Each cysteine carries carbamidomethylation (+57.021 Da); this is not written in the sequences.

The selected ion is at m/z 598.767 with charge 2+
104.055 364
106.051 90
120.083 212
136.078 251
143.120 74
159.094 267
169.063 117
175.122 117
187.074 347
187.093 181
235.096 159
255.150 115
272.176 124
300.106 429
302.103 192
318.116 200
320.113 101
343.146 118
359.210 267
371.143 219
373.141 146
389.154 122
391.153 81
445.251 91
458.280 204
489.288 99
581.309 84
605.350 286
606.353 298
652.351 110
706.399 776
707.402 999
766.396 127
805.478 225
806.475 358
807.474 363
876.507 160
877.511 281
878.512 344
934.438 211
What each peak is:
- 175.122: y_1
- 934.438: y_7
- 235.096: a_2
- 104.055: imm M
- 159.094: imm W
Proposed sequence: MMEDLEWSR (confidence 90%)
Modifications: none
Formula: C50H77N13O17S2
Theoretical neutral mass: 1195.5002 Da
Backbone bonds with an ion: 2 of 8
Measured neutral mass: 1195.519 Da

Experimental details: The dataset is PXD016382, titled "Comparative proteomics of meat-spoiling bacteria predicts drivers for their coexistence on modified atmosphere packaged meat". Sample details: material: bacterial cells; medium: meat simulation medium; time: exponential growth phase. Protein cleavage by trypsin. Which instrument and fragmentation? Q Exactive HF-X and HCD.